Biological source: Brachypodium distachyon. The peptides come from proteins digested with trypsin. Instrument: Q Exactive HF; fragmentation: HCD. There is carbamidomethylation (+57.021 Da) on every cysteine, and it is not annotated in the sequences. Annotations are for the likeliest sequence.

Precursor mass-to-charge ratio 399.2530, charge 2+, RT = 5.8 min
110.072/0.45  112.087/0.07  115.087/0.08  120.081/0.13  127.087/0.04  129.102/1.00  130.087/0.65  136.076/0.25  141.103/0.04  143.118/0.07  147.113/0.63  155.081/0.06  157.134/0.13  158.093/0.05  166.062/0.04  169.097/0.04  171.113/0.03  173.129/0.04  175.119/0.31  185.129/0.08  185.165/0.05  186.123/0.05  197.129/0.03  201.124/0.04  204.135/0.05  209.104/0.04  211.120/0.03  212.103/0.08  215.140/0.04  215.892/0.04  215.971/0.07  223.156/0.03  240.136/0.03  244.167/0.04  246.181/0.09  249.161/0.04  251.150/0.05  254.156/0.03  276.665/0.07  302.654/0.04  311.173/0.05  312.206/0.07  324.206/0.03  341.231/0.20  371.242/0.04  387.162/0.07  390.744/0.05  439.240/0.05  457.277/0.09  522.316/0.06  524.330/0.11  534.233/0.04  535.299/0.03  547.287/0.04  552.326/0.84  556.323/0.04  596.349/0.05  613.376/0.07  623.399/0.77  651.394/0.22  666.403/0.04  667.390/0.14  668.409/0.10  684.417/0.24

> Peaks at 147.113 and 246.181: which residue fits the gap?
The match is valine (V): gap 99.068, residue mass 99.068.

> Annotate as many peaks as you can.
147.113,y(1) +K
246.181,y(2) +V
457.277,y(4) +PN
613.376,y(5) +R
684.417,y(6) +A
185.129,b(2) +LA
341.231,b(3) +R
552.326,b(5) +PN
276.665,b(5)^2
651.394,b(6) +V
129.102,y(1)-18
130.087,y(1)-17
596.349,y(5)-17
667.390,y(6)-17
324.206,b(3)-17
535.299,b(5)-17
157.134,a(2)
524.330,a(5)
623.399,a(6)
390.744,precursor-17^2
212.103,int(PN)
311.173,int(PNV)
439.240,int(ARPN)
112.087,imm(R-17)

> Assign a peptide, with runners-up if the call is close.
LARPNVK - 98%

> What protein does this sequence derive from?
Thiamine thiazole synthase, chloroplastic (LOC100841709, I1GTU4), residues 174 to 180.

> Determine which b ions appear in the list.
b2, b3, b5 and b6.

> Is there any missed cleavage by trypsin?
No.

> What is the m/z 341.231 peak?
mz=341.231; ion=b(3); description=the first 3 residues (LAR), charge 1+